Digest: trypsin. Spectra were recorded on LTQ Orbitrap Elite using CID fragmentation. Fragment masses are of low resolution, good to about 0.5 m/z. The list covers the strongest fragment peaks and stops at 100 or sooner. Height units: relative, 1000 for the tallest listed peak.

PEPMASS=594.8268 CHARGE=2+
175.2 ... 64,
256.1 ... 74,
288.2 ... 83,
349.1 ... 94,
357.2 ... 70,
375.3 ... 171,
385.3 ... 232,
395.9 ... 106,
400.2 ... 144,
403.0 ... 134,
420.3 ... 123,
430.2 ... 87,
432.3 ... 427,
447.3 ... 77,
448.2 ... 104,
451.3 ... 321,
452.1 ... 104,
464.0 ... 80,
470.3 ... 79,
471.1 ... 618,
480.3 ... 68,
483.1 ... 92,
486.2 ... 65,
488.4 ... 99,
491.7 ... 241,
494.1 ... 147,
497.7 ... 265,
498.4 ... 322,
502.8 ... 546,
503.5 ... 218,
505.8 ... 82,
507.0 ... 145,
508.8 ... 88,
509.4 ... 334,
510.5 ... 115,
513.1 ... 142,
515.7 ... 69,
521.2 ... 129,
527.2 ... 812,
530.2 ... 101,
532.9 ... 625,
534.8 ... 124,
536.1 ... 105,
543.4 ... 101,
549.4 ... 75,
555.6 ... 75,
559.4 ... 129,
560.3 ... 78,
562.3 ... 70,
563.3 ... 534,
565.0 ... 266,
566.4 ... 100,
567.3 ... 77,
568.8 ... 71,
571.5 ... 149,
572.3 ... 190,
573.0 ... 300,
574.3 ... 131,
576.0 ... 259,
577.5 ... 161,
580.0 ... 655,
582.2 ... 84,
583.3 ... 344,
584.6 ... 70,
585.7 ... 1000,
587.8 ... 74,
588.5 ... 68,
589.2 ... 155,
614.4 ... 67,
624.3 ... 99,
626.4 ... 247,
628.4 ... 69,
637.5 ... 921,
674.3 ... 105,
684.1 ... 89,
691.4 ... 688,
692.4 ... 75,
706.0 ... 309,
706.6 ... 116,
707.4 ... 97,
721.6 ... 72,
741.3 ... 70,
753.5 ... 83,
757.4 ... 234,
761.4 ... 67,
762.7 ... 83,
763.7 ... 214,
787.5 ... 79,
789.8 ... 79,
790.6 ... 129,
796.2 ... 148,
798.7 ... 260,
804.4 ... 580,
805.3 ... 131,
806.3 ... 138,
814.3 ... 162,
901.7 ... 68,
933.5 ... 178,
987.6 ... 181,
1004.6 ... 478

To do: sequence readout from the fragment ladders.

The neutral mass of the precursor (m/z 594.8268, 2+) is 1187.639 Da.

y ions read from the C-terminal end; the starting point is water plus a proton (19.018):
y1 175.2: +156.2 = R
y2 288.2: +113.0 = L/I
y3 375.3: +87.1 = S
y4 432.3: +57.0 = G
y5 563.3: +131.0 = M
y6 691.4: +128.1 = K/Q
y7 804.4: +113.0 = L/I
y8 933.5: +129.1 = E
y9 1004.6: +71.1 = A
Last y -> MH+ (whole peptide): 184.0 = tentatively A + L/I, or P + S, order unknown

b ions: N-terminus first, starting mass one proton (1.007):
b? 256.1: +255.1 = tentatively R + V, order unknown
b? 385.3: +129.2 = E
b? 498.4: +113.1 = L/I
b? 626.4: +128.0 = K/Q
b? 757.4: +131.0 = M

Result: [gap 184.0]AEL(K/Q)MGSLR, incomplete where a mass is shown. L stands for leucine or isoleucine, which have the same mass.

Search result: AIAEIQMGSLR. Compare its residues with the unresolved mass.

184.0 Da is AI, whose residues add up to 184.121.
The whole peptide comes to 1187.633 Da, against 1187.639 measured.

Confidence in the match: high, 99%
Peak identities: 175.2 (y1), 288.2 (y2), 375.3 (y3), 432.3 (y4), 563.3 (y5), 691.4 (y6), 804.4 (y7), 933.5 (y8), 1004.6 (y9), 502.8 (y9++), 559.4 (y10++), 256.1 (b3), 385.3 (b4), 498.4 (b5), 626.4 (b6), 757.4 (b7), 674.3 (y6-NH3), 787.5 (y7-NH3), 480.3 (b5-H2O), 470.3 (a5), 585.7 (prec-H2O++), 692.4 (y6 M+1), 805.3 (y7 M+1)